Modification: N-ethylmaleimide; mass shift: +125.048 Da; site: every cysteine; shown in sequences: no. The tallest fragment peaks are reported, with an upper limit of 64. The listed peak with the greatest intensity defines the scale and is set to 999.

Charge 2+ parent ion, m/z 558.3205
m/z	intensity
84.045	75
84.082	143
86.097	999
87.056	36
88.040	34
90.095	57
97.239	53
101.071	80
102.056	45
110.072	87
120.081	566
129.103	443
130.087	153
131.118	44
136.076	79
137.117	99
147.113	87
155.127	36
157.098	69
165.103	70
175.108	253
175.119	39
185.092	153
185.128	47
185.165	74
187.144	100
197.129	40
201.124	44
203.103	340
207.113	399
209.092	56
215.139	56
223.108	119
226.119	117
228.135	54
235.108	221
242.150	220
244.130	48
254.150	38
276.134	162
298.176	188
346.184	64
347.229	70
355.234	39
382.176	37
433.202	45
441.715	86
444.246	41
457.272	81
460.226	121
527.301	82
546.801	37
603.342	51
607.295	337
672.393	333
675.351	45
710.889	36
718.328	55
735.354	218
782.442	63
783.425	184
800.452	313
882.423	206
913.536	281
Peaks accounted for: [(147.11, "y1"), (347.23, "y3"), (672.39, "y6"), (800.45, "y7"), (913.54, "y8"), (457.27, "y8^2"), (203.10, "b2"), (444.25, "b4"), (129.10, "y1-H2O"), (130.09, "y1-NH3"), (782.44, "y7-H2O"), (783.43, "y7-NH3"), (185.09, "b2-H2O"), (298.18, "b3-H2O"), (175.11, "a2"), (355.23, "internal IQL"), (84.05, "immonium Q-NH3"), (84.08, "immonium K-NH3"), (86.10, "immonium L/I"), (88.04, "immonium D"), (101.07, "immonium Q")]
Matches:
1) TTIQLPDSLK (high)
Modified residues: none; Calculated monoisotopic mass: 1114.6234 Da; Precursor mass error: +2.7 ppm; Matched intensity: 49%; Backbone bonds with an ion: 5 of 9; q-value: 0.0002; Species: Drosophila melanogaster
Probable second peptide in the scan: SFFQFNGGGR/2 at m/z 558.77, with y1 175.12, b2 235.11, y4 346.18, b3 382.18, y5 460.23, y6 607.30, y7 735.35, y8 882.42

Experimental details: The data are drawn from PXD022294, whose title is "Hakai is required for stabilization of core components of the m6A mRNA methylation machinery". organism=Drosophila melanogaster. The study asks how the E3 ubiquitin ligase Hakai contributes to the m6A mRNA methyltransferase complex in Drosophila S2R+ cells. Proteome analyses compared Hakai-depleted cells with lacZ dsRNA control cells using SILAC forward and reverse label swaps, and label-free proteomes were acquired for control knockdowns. Experimental condition: strain: S2R+; material: cells; silac mix: Hakai knockdown (heavy) vs lacZ control knockdown (light), forward. Digestion was done with trypsin. Instrument: Q Exactive Plus (fragmentation by HCD).